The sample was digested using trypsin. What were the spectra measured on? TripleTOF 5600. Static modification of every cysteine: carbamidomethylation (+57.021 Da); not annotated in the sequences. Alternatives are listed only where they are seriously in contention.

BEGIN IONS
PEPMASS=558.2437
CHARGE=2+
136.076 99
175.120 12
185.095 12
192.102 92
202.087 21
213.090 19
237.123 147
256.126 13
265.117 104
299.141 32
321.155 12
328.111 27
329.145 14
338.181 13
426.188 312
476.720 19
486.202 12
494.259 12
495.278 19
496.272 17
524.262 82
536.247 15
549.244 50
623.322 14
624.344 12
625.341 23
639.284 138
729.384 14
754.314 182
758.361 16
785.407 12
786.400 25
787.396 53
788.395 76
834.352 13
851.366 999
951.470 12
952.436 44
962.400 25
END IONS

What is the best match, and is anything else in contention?
  YTPDDWYR (confidence 0.99)

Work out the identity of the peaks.
851.366 (y6), 426.188 (y6(2+)), 754.314 (y5), 237.123 (a2), 639.284 (y4), 265.117 (b2), 136.076 (immonium Y), 524.262 (y3), 549.244 (precursor-18(2+)), 328.111 (PDD internal), 476.720 (y7(2+)), 338.181 (y2), 834.352 (y6-17), 175.120 (y1), 321.155 (y2-17)

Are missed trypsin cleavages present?
The peptide contains none.